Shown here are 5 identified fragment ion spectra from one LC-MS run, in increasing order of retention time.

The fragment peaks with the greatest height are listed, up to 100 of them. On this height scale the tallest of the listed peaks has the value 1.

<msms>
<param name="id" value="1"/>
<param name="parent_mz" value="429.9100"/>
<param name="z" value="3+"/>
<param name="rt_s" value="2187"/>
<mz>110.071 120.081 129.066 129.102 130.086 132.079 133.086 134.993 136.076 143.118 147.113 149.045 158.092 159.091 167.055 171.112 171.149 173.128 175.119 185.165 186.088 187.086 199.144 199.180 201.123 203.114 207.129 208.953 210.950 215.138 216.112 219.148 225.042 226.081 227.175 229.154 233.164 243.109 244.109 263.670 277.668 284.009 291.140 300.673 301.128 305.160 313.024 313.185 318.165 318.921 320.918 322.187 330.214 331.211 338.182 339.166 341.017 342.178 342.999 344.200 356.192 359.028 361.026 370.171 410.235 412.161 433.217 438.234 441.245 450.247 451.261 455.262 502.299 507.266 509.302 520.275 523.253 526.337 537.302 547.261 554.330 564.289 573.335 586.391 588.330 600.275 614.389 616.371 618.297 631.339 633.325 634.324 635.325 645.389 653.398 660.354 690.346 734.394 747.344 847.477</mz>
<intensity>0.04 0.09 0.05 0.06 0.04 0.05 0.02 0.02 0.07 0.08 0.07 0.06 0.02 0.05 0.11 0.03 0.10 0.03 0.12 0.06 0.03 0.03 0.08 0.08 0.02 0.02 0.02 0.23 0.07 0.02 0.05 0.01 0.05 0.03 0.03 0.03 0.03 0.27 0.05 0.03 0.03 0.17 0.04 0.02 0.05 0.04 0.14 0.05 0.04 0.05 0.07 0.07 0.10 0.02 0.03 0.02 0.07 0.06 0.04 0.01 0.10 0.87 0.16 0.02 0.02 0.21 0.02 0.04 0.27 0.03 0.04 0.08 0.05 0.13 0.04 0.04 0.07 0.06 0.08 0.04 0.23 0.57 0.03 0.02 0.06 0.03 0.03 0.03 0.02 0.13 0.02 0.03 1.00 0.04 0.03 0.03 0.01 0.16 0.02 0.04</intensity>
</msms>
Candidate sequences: {"VVNQLVAGGQFR": 0.99}
Monoisotopic mass: 1286.7095 Da; Precursor mass error: -1.0 ppm; Cleavages seen: 10 of 11; Residues whose order the peaks leave open: none
Labelled peaks: y1 at 175.119, y2 at 322.187, y3 at 450.247, y4 at 507.266, y5 at 564.289, y6 at 635.325, y6^2 at 318.165, y7 at 734.394, y8 at 847.477, b2 at 199.144, b3 at 313.185, b4 at 441.245, b5 at 554.330, b6 at 653.398, y1-NH3 at 158.092, y2-NH3 at 305.160, y3-NH3 at 433.217, y5-NH3 at 547.261, y6-NH3 at 618.297, b5-NH3 at 537.302, a2 at 171.149, a5 at 526.337, internal AGG at 186.088, internal GGQ at 243.109, internal VNQ at 342.178, internal NQL at 356.192, internal VNQL at 455.262, F immonium at 120.081

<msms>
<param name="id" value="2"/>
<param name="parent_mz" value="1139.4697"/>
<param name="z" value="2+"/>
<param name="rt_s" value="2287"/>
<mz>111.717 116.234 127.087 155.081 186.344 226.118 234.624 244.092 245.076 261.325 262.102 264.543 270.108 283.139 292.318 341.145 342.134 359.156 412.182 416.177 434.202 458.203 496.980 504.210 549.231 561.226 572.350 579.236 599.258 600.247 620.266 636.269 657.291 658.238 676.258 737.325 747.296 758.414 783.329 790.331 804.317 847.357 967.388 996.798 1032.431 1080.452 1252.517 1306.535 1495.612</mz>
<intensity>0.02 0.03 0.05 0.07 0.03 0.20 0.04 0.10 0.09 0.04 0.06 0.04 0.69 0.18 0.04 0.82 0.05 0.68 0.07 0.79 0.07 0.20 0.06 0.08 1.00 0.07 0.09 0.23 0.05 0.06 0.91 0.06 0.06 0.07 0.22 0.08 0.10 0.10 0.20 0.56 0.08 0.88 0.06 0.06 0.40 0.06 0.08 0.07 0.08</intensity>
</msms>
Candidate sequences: {"[-17.0265]-QPAPGDAYGDAGYGQGPGGYGPQD": 0.99}
Monoisotopic mass: 2276.9247 Da; Precursor mass error: +0.1 ppm; Cleavages seen: 13 of 23; Residues whose order the peaks leave open: Q1-G5, G9-A11, G12-Y13, G14-Q15, P17-G18, Q23-D24
Labelled peaks: y2 at 262.102, y3 at 359.156, y4 at 416.177, y5 at 579.236, y6 at 636.269, y8 at 790.331, y9 at 847.357, y11 at 1032.431, y13 at 1252.517, y16 at 1495.612, b5 at 434.202, b6 at 549.231, b7 at 620.266, b8 at 783.329, y2-H2O at 244.092, y2-NH3 at 245.076, y3-H2O at 341.145, y3-NH3 at 342.134, y5-H2O at 561.226, y7-NH3 at 676.258, y14-NH3 at 1306.535, internal PG-CO at 127.087, internal PG at 155.081, internal PQ at 226.118, internal PGD at 270.108, internal QGP at 283.139, internal PGDAY at 504.210

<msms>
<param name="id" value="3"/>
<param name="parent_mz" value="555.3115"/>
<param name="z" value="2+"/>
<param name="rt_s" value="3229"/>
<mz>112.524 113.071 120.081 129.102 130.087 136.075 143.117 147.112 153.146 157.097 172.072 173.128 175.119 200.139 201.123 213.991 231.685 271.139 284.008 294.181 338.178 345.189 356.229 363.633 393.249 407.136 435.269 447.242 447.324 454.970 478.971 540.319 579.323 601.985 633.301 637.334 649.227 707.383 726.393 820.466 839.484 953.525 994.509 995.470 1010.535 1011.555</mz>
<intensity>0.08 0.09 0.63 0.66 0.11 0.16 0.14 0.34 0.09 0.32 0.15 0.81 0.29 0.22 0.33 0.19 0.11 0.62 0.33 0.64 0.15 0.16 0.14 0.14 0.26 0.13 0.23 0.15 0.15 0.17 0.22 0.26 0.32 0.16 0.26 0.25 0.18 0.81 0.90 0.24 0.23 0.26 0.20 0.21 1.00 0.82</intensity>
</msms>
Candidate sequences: {"VGNLWFVFK": 0.99}
Monoisotopic mass: 1108.6070 Da; Precursor mass error: +1.3 ppm; Cleavages seen: 8 of 8; Residues whose order the peaks leave open: none
Labelled peaks: y1 at 147.112, y2 at 294.181, y3 at 393.249, y4 at 540.319, y5 at 726.393, y6 at 839.484, y7 at 953.525, y8 at 1010.535, b2 at 157.097, b3 at 271.139, y1-NH3 at 130.087, a2 at 129.102, internal GN at 172.072, internal LWF at 447.242, F immonium at 120.081

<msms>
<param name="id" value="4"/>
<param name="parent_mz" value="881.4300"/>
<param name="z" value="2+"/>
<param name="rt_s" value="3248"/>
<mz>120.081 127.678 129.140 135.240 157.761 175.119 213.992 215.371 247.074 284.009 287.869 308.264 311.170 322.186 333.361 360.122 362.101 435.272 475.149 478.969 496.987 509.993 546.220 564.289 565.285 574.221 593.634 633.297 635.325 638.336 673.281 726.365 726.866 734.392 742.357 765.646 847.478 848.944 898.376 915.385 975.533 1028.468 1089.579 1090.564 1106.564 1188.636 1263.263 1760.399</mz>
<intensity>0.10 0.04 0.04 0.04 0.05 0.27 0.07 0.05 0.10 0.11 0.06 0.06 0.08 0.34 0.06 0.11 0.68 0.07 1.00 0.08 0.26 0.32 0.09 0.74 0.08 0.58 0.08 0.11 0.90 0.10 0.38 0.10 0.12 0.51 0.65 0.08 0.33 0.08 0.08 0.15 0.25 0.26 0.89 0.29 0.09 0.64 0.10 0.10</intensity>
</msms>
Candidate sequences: {"[+42.0106]-ADMDVVNQLVAGGQFR": 0.99}
Monoisotopic mass: 1760.8516 Da; Precursor mass error: -3.5 ppm; Cleavages seen: 11 of 15; Residues whose order the peaks leave open: A1-M3, G12-Q14
Labelled peaks: y1 at 175.119, y2 at 322.186, y5 at 564.289, y6 at 635.325, y7 at 734.392, y8 at 847.478, y9 at 975.533, y10 at 1089.579, y11 at 1188.636, b3 at 360.122, b4 at 475.149, b5 at 574.221, b6 at 673.281, b8 at 915.385, b9 at 1028.468, a5 at 546.220, internal DM at 247.074, internal DMD at 362.101, F immonium at 120.081

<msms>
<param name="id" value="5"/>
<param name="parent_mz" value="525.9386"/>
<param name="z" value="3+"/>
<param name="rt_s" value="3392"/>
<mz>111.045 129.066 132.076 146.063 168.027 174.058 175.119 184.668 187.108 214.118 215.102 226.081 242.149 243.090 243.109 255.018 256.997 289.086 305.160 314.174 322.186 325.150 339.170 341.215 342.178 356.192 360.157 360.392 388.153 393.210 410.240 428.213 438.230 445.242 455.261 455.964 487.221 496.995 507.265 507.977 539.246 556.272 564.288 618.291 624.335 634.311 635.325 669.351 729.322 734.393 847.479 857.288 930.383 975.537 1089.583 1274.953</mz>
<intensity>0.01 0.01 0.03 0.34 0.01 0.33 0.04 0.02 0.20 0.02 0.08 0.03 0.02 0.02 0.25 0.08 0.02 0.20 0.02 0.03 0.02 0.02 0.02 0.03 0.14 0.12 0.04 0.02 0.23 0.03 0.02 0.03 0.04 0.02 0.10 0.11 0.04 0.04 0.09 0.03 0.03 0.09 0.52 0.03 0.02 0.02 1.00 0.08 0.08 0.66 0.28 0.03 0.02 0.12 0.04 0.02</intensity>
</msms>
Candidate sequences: {"[+42.0106]-MDVVNQLVAGGQFR": 0.99}
Monoisotopic mass: 1574.7875 Da; Precursor mass error: +4.1 ppm; Cleavages seen: 12 of 13; Residues whose order the peaks leave open: G11-Q12
Labelled peaks: y1 at 175.119, y2 at 322.186, y4 at 507.265, y5 at 564.288, y6 at 635.325, y7 at 734.393, y8 at 847.479, y9 at 975.537, y10 at 1089.583, b1 at 174.058, b2 at 289.086, b3 at 388.153, b4 at 487.221, b6 at 729.322, y2-NH3 at 305.160, a1 at 146.063, a3 at 360.157, internal AG at 129.066, internal DV-CO at 187.108, internal VN at 214.118, internal DV at 215.102, internal QL at 242.149, internal NQ at 243.109, internal QLV at 341.215, internal VNQ at 342.178, internal NQL at 356.192, internal DVVN at 428.213, internal VNQL at 455.261

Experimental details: The specimen is from Homo sapiens. Tandem mass spectra were obtained by HCD.